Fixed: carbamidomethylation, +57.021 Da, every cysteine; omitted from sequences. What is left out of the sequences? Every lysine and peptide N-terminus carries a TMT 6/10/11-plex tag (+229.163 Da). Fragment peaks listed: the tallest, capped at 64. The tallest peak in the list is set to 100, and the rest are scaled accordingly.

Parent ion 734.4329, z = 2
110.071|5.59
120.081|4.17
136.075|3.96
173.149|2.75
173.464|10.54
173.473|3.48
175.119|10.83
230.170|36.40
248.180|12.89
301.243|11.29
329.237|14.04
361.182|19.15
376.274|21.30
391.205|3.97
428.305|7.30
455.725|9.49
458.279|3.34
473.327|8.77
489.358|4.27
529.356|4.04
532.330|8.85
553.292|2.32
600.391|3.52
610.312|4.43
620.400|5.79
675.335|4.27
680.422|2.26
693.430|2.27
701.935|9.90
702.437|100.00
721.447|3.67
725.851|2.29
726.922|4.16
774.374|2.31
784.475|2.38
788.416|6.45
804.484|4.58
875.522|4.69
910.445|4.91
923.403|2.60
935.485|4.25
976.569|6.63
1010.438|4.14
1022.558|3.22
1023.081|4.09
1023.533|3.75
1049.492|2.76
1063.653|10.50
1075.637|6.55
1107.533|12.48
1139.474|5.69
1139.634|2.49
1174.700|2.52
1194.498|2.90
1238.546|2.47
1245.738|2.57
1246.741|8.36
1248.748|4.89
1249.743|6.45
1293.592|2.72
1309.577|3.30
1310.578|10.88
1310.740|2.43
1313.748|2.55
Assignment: VVTAM(+15.99)TMLK
Confidence: almost certain
Modifications: oxidation on M5; Elemental formula: C59[13C]8H120N12[15N]2O17S2; Calculated monoisotopic mass: 1466.8606 Da; Mass error: -6.4 ppm; Matched intensity: 49%; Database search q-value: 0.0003; Protein: proteasome endopeptidase complex (CTHT_0054640, G0SBS7); Position in protein: 105-113; Neutral mass: 1466.851 Da
Ions assigned:
m/z 230.170: intact tag
m/z 301.243: a1
m/z 329.237: b1
m/z 376.274: y1
m/z 428.305: b2
m/z 489.358: y2
m/z 529.356: b3
m/z 600.391: b4
m/z 620.400: y3
m/z 702.437: p-CH4SO++
m/z 721.447: y4
m/z 784.475: b6-CH4SO
m/z 804.484: y5-CH4SO
m/z 875.522: y6-CH4SO
m/z 976.569: y7-CH4SO
m/z 1022.558: y7-H2O
m/z 1023.533: y7-NH3
m/z 1075.637: y8-CH4SO
m/z 1139.634: y8

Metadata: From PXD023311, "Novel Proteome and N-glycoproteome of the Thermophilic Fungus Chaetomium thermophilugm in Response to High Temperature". Species of origin: Thermochaetoides thermophila. Sample details: strain: CGMCC 3.17990; material: mycelium; medium: CCM medium; time: 3 days growth; temperature: 30, 50 and 55 °C mixed in one TMT set; fraction: 6. Proteins were cut into peptides with trypsin. Fragment spectra were generated by HCD and measured on Q Exactive Plus.